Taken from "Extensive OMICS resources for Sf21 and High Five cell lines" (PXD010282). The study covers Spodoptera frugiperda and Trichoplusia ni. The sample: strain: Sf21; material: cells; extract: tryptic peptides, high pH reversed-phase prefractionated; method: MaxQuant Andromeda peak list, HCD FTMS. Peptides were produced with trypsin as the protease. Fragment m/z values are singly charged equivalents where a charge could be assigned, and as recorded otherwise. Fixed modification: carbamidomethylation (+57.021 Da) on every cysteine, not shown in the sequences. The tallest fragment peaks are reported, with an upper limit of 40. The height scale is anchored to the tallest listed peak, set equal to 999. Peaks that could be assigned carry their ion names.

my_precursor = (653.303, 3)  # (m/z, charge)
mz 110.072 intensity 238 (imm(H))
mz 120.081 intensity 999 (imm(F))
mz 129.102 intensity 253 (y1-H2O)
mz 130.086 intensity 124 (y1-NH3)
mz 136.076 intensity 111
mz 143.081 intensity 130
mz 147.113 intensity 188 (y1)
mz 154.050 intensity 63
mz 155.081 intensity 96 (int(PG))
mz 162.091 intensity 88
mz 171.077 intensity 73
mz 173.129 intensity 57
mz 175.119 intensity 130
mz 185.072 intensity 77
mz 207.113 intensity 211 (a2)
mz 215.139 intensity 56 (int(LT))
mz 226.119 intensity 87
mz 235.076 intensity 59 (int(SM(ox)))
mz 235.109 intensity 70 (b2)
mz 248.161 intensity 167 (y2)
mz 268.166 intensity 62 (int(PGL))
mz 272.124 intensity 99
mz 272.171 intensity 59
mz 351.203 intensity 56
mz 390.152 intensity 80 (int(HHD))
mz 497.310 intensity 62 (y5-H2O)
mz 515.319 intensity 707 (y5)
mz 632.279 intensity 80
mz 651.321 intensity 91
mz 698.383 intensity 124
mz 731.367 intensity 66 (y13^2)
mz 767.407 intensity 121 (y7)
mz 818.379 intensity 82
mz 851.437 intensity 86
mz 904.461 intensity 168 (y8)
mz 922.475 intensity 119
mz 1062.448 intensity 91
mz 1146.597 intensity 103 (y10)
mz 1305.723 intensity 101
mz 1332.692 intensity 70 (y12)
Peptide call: FSM(ox)DESVIEHHDPGLTK (confidence 99%)
Molecular formula: C84H128N22O30S
Theoretical neutral mass: 1956.8887 Da
Backbone bonds with an ion: 9 of 16
Neutral mass: 1956.887 Da
Stretches of unproven order: F1-S2, M3-D4, S6-V7, I8-E9, H11-D12, P13-L15